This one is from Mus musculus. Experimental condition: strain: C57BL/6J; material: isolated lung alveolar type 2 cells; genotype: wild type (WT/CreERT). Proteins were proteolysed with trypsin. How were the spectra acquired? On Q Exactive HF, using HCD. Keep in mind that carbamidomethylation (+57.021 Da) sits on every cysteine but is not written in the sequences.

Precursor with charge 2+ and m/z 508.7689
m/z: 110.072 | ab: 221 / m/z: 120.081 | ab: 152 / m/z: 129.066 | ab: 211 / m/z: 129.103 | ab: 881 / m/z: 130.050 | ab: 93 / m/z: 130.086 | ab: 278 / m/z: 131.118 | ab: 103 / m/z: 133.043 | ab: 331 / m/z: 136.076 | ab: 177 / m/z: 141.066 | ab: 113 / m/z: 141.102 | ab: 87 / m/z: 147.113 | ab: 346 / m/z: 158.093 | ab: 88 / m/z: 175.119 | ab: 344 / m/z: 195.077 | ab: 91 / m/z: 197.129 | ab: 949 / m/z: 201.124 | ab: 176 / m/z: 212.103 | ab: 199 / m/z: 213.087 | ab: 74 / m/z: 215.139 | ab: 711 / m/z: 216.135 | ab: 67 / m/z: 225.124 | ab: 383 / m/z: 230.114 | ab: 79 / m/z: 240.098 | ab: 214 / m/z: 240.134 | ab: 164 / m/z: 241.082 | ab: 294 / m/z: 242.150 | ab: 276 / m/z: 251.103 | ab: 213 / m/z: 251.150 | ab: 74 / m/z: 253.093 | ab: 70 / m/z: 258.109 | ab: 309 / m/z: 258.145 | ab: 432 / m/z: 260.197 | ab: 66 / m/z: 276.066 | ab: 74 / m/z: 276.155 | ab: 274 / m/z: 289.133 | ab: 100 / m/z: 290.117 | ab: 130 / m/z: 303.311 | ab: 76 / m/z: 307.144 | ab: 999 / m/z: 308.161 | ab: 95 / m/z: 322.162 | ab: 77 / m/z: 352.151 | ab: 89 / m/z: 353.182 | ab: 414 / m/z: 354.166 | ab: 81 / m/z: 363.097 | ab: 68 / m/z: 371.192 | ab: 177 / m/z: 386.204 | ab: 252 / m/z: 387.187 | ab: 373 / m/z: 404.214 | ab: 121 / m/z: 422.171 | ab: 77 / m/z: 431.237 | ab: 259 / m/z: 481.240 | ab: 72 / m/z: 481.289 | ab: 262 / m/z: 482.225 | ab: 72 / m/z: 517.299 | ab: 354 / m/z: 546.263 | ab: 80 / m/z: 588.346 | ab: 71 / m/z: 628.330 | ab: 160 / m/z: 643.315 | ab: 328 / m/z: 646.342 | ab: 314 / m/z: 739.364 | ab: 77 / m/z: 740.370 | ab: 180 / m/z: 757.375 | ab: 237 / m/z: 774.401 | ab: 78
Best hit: ELQELQEK
Certainty: 0.99
Chemical formula: C43H73N11O17 | Calculated monoisotopic mass: 1015.5186 Da | Explained intensity: 42% | Bond coverage: 6 of 7 | Species: Mus musculus | Neutral mass: 1015.523 Da
Assigned peaks:
- 129.103: y1-H2O+
- 215.139: a2+
- 258.145: y2-H2O+
- 353.182: b3-H2O+
- 225.124: b2-H2O+
- 387.187: y3-NH3+
- 517.299: y4+
- 147.113: y1+
- 646.342: y5+
- 130.086: y1-NH3+
- 276.155: y2+
- 386.204: y3-H2O+
- 757.375: y6-NH3+
- 371.192: b3+
- 628.330: y5-H2O+
- 404.214: y3+
- 354.166: b3-NH3+
- 774.401: y6+
- 482.225: b4-H2O+